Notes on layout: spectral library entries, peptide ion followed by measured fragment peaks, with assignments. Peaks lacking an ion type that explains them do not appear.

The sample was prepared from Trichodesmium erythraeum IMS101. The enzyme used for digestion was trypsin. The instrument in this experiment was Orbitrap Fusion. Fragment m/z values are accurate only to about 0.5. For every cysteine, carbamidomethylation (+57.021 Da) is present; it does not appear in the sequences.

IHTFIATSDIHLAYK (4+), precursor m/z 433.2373
<peaks>
128.98 : 0.297 (y1-H2O)
136.01 : 0.606 (imm Y)
147.07 : 0.260 (y1)
223.04 : 0.261 (a2)
251.08 : 1.000 (b2)
293.07 : 0.165 (y2-NH3)
310.13 : 0.298 (y2)
316.08 : 0.289 (y5++ or y8+++)
334.13 : 0.535 (b3-H2O)
352.13 : 0.448 (b3)
381.16 : 0.265 (y3)
474.12 : 0.156 (y8++ or b13+++)
481.10 : 0.293 (b4-H2O)
499.19 : 0.263 (b4)
631.27 : 0.356 (y5)
946.30 : 0.249 (y8)
947.45 : 0.161 (y8 M+1)
</peaks>
Confidence: very strong

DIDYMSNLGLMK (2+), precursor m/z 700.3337
<peaks>
135.99 : 0.114 (imm Y)
201.05 : 1.000 (a2)
229.05 : 0.250 (b2)
278.15 : 0.102 (y2)
344.02 : 0.342 (b3)
391.09 : 0.079 (y3)
448.14 : 0.262 (y4)
449.18 : 0.067 (y4 M+1)
561.23 : 0.098 (y5)
658.24 : 0.056 (y6-NH3)
675.28 : 0.072 (y6)
744.27 : 0.061 (y7-H2O)
762.27 : 0.332 (y7)
763.28 : 0.104 (y7 M+1)
893.37 : 0.235 (y8)
894.35 : 0.095 (y8 M+1)
1056.39 : 0.117 (y9)
1171.41 : 0.179 (y10)
1172.43 : 0.082 (y10 M+1)
</peaks>
Confidence: very strong